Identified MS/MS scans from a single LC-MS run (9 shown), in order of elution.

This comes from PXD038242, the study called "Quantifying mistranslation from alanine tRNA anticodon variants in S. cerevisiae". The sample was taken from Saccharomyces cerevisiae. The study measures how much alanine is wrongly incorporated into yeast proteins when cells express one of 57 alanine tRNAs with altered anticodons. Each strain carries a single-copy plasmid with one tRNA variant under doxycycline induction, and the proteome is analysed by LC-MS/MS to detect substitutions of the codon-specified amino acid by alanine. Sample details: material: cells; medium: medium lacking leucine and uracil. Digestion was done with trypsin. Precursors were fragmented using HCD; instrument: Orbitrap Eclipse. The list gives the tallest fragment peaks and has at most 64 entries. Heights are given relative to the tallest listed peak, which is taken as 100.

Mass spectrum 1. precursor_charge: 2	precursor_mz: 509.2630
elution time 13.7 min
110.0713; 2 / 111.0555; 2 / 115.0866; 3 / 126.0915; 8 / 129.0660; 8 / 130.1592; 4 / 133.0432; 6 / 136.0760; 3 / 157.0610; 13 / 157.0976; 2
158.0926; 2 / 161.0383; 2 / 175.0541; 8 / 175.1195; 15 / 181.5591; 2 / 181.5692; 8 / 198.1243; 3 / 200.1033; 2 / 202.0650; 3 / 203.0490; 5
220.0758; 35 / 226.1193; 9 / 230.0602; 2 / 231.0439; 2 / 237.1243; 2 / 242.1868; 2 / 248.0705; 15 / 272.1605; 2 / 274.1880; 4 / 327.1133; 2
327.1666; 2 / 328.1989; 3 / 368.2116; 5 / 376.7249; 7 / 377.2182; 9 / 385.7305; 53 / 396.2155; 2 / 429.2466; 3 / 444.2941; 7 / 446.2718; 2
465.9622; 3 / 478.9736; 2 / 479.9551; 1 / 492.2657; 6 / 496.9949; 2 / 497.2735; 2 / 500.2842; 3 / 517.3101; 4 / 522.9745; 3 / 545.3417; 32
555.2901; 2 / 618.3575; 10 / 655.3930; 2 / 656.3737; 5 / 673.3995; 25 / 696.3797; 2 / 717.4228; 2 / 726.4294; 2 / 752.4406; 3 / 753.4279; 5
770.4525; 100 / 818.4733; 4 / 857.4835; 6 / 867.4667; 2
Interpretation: C[Carbamidomethyl]SPQTK[Acetyl]VR
Confidence in the match: confident
Molecular formula: C41H72N14O14S
Bonds covered: 7 of 7
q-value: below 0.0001
Assigned peaks:
770.4525 → y6
385.7305 → y6++
220.0758 → a2
545.3417 → y4
673.3995 → y5
175.1195 → y1
248.0705 → b2
226.1193 → internal PQ
377.2182 → y6-NH3++
126.0915 → Imm-K(ac)-NH3
444.2941 → y3
376.7249 → y6-H2O++
857.4835 → y7
133.0432 → a1
656.3737 → y5-NH3
753.4279 → y6-NH3
274.1880 → y2
429.2466 → y7++
198.1243 → internal PQ-CO
328.1989 → y5-H2O++
752.4406 → y6-H2O
497.2735 → internal PQTK[Acetyl]
230.0602 → b2-H2O
327.1666 → internal PQT
655.3930 → y5-H2O
272.1605 → internal TK[Acetyl]
158.0926 → y1-NH3
327.1133 → b3-H2O

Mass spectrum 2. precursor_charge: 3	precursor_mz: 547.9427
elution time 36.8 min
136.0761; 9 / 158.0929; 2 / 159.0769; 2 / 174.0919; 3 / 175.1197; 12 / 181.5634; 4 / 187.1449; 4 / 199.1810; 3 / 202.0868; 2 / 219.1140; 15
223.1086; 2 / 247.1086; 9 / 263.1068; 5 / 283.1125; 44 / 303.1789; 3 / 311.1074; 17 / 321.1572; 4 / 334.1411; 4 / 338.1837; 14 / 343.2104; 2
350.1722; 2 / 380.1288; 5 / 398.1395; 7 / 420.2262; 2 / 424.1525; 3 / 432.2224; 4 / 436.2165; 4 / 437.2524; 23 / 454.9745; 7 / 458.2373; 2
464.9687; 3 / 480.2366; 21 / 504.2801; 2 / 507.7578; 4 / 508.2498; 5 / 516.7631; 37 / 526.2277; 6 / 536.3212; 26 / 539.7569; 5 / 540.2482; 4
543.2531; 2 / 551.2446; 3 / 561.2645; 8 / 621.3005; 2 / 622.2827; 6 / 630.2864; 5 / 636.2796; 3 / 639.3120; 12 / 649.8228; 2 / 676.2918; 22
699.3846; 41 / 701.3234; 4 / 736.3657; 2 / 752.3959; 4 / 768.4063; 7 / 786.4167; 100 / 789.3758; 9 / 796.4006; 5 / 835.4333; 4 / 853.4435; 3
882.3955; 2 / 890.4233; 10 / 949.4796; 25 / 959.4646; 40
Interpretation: TTHGELITLDEEQR
Confidence in the match: confident
Molecular formula: C68H112N20O27
Bonds covered: 9 of 13
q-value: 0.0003
Taxon: Saccharomyces cerevisiae
Assigned peaks:
676.2918 → y5
175.1197 → y1
639.3120 → b6
890.4233 → y7
789.3758 → y6
561.2645 → y4
526.2277 → b5
835.4333 → b8-H2O
752.3959 → b7
432.2224 → y3
303.1789 → y2
853.4435 → b8
158.0929 → y1-NH3
543.2531 → y4-H2O
621.3005 → b6-H2O
Further peaks fit a co-eluting peptide: M[Oxidation]YSYVVYR, 2+, precursor 548.76. Ions: b2 311.1074, y2 338.1837, b3 398.1395, y3 437.2524, y4 536.3212, y5 699.3846, y6 786.4167, y7 949.4796

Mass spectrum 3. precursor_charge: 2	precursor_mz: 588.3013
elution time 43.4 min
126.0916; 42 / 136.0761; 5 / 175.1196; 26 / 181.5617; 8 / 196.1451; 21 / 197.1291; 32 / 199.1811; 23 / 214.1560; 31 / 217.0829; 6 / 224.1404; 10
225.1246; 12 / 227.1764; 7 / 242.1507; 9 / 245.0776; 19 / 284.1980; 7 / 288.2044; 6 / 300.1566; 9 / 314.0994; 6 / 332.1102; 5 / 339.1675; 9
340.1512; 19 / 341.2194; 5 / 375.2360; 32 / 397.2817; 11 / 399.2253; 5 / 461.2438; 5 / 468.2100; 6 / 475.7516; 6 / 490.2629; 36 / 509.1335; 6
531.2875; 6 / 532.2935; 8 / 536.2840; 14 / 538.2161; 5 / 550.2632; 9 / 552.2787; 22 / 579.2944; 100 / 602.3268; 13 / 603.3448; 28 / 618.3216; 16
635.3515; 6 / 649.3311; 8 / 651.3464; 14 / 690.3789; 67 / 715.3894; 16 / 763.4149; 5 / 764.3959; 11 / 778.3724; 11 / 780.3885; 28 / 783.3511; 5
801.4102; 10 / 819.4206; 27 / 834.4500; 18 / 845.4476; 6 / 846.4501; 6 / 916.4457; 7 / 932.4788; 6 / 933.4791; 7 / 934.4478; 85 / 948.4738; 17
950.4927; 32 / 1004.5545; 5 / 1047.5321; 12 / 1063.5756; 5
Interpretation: QLDESLDSLR
Confidence in the match: confident
Molecular formula: C48H82N14O20
Bonds covered: 9 of 9
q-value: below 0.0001
Taxon: Saccharomyces cerevisiae
Assigned peaks:
579.2944 → precursor-H2O++
934.4478 → y8
690.3789 → y6
490.2629 → y4
375.2360 → y3
214.1560 → a2
603.3448 → y5
819.4206 → y7
175.1196 → y1
340.1512 → b3-NH3
245.0776 → internal DE
1047.5321 → y9
225.1246 → b2-NH3
224.1404 → b2-H2O
801.4102 → y7-H2O
339.1675 → b3-H2O
242.1507 → b2
916.4457 → y8-H2O
314.0994 → internal DES-H2O
288.2044 → y2
468.2100 → b4-H2O
217.0829 → internal ES
783.3511 → b7-H2O
332.1102 → internal DES

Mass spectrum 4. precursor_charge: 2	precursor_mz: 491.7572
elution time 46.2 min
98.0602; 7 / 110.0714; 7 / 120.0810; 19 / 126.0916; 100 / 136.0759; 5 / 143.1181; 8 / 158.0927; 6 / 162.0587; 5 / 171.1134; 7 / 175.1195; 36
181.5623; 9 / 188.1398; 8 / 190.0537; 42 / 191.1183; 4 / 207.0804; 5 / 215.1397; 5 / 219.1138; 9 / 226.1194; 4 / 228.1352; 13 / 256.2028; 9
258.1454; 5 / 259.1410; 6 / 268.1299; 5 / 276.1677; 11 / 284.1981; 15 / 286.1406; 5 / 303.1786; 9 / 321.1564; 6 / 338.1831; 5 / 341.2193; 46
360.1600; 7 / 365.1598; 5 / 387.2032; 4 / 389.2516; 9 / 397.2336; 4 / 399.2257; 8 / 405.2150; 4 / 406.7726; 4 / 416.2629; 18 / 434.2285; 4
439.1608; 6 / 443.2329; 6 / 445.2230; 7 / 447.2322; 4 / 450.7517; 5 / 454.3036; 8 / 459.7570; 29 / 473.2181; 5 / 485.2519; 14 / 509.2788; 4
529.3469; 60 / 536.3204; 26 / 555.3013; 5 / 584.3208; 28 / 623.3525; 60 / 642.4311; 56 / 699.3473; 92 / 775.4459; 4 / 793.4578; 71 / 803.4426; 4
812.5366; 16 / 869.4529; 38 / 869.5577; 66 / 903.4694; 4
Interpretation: [Acetyl]-M[Oxidation]K[Acetyl]SFITR
Confidence in the match: confident
Molecular formula: C43H71N11O13S
Bonds covered: 6 of 6
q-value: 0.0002
Taxon: Saccharomyces cerevisiae
Assigned peaks:
126.0916 → Imm-K(ac)-NH3
793.4578 → y6
623.3525 → y5
190.0537 → b1
175.1195 → y1
459.7570 → precursor-CH4SO++
536.3204 → y4
120.0810 → Imm-F
276.1677 → y2
389.2516 → y3
143.1181 → Imm-K(ac)
360.1600 → b2
259.1410 → y2-NH3
158.0927 → y1-NH3
162.0587 → a1
397.2336 → y6++
775.4459 → y6-H2O
405.2150 → internal K[Acetyl]SF
387.2032 → internal K[Acetyl]SF-H2O

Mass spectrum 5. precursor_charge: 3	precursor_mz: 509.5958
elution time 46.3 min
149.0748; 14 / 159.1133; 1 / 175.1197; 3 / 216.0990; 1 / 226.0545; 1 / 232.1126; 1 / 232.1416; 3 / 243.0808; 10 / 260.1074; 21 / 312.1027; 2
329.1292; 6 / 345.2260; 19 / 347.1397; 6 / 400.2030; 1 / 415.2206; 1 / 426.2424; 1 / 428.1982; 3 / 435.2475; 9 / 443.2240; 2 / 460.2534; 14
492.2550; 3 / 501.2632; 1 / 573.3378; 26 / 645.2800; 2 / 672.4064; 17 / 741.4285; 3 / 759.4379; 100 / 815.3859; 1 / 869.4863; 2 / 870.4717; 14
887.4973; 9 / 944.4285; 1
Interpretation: QLDIIEK[Acetyl]SDMHR
Confidence in the match: fairly confident
Molecular formula: C64H107N19O22S
Bonds covered: 5 of 11
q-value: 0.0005
Taxon: Saccharomyces cerevisiae
Assigned peaks:
175.1197 → y1
645.2800 → y5
443.2240 → y3
815.3859 → y6
944.4285 → y7

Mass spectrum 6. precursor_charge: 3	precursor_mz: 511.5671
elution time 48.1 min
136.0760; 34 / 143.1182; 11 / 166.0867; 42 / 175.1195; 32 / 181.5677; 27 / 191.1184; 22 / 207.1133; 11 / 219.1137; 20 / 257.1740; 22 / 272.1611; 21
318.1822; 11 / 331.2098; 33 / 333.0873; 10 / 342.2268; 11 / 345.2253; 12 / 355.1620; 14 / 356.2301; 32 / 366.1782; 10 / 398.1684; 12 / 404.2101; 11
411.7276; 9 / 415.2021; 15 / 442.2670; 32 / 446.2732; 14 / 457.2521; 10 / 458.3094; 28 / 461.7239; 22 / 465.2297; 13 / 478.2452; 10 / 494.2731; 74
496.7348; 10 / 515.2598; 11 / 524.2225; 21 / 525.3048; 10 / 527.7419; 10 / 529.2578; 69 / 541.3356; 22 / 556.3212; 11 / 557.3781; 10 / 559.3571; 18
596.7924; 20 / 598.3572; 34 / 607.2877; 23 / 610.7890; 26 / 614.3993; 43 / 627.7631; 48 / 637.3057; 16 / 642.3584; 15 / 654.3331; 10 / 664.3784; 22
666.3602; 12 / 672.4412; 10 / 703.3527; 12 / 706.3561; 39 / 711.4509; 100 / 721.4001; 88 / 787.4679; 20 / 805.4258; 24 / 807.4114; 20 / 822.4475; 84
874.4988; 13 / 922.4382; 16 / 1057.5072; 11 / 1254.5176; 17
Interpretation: RDHDLK[Acetyl]DC[Carbamidomethyl]GDIF
Confidence in the match: fairly confident
Molecular formula: C64H97N19O23S
Bonds covered: 6 of 11
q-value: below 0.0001
Taxon: Saccharomyces cerevisiae
Assigned peaks:
627.7631 → b10++
166.0867 → y1
461.7239 → b7++
524.2225 → b4
807.4114 → b6
1254.5176 → b10
922.4382 → b7
637.3057 → b5
404.2101 → b6++
143.1182 → Imm-K(ac)

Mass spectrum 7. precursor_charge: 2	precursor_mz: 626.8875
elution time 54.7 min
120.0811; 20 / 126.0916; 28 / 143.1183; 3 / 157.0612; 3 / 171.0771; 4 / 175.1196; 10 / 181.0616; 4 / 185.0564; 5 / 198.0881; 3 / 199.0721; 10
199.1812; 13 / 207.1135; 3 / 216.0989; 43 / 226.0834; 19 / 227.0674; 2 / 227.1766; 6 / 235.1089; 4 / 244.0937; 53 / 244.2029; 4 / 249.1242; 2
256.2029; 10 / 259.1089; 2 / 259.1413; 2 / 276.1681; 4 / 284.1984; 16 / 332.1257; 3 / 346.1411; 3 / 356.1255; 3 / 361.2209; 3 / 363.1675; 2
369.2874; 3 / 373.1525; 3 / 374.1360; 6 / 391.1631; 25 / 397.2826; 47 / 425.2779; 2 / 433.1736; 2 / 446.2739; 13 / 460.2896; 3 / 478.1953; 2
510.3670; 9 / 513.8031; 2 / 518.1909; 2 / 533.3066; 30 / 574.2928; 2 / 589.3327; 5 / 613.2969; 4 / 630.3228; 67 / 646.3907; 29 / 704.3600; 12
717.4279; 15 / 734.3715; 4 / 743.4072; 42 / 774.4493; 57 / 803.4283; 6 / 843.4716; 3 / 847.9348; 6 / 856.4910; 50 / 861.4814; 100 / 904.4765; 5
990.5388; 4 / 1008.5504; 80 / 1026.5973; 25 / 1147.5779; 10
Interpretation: ILK[Acetyl]IIPTQER
Confidence in the match: confident
Molecular formula: C57H101N15O16
Bonds covered: 5 of 9
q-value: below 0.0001
Taxon: Saccharomyces cerevisiae
Assigned peaks:
630.3228 → y5
856.4910 → y7
397.2826 → b3
743.4072 → y6
126.0916 → Imm-K(ac)-NH3
1026.5973 → y8
199.1812 → a2
175.1196 → y1
510.3670 → b4
227.1766 → b2
613.2969 → y5-NH3
143.1183 → Imm-K(ac)
369.2874 → a3
513.8031 → y8++
425.2779 → internal IIPT

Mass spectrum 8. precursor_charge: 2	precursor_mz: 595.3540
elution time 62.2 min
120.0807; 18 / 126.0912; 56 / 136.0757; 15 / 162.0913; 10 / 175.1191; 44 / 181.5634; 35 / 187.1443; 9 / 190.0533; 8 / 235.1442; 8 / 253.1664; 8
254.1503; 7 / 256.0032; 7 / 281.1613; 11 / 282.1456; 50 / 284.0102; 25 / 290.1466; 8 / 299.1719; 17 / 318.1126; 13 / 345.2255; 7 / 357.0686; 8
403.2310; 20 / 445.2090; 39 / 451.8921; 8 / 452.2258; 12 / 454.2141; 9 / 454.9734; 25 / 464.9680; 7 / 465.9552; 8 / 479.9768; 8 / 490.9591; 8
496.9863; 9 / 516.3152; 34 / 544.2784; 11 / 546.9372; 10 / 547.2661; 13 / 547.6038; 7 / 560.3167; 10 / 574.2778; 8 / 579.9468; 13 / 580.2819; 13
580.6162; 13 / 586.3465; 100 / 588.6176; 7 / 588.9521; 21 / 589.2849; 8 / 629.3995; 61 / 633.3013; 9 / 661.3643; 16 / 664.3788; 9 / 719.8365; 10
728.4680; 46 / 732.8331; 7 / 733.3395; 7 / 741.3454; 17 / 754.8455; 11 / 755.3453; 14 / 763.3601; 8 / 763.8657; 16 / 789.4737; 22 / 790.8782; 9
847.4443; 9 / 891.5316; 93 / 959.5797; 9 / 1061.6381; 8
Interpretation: QK[Acetyl]YVLLLDR
Confidence in the match: confident
Molecular formula: C55H92N14O15
Bonds covered: 8 of 8
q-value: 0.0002
Taxon: Saccharomyces cerevisiae
Assigned peaks:
586.3465 → precursor-H2O++
891.5316 → y7
629.3995 → y5
126.0912 → Imm-K(ac)-NH3
282.1456 → b2-NH3
728.4680 → y6
175.1191 → y1
445.2090 → b3-NH3
516.3152 → y4
403.2310 → y3
299.1719 → b2
136.0757 → Imm-Y
544.2784 → b4-NH3
281.1613 → b2-H2O
290.1466 → y2
1061.6381 → y8

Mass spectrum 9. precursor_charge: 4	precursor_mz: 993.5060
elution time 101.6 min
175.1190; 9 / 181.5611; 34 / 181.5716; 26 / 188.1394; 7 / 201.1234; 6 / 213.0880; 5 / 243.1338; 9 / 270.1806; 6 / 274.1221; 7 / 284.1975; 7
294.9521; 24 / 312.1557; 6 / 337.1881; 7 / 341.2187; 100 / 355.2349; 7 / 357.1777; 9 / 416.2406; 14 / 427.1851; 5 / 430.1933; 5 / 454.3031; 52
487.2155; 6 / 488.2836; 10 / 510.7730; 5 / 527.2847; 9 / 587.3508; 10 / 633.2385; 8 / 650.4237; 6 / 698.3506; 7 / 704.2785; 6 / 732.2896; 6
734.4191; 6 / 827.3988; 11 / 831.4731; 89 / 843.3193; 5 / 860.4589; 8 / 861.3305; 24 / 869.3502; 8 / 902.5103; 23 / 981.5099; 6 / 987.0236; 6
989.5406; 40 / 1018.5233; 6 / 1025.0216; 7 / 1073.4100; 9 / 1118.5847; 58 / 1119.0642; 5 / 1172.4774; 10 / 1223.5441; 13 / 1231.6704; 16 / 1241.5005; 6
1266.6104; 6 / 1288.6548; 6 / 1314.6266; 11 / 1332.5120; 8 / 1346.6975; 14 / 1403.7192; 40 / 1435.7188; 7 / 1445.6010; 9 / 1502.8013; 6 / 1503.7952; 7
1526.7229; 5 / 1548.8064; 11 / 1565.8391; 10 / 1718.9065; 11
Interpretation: VAK[Acetyl]IPVDDTGM[Oxidation]EPDVC[Carbamidomethyl]IIELGGTVGDIESAPFVEALR
Confidence in the match: fairly confident
Molecular formula: C173H280N42O60S2
Bonds covered: 15 of 36
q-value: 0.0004
Taxon: Saccharomyces cerevisiae
Assigned peaks:
341.2187 → b3
831.4731 → y7
1118.5847 → y10
454.3031 → b4
1403.7192 → y13
989.5406 → y9
902.5103 → y8
1231.6704 → y11
1346.6975 → y12
416.2406 → y7++
1314.6266 → b12
488.2836 → y4
587.3508 → y5
243.1338 → internal IE
175.1190 → y1
357.1777 → internal ELGG
355.2349 → internal AK[Acetyl]I
698.3506 → internal PDVC[Carbamidomethyl]II
284.1975 → internal K[Acetyl]I
274.1221 → internal C[Carbamidomethyl]I
734.4191 → y6
650.4237 → b6
201.1234 → internal TV
312.1557 → internal PVD
510.7730 → b10-H2O++
213.0880 → internal PD
427.1851 → internal PVDD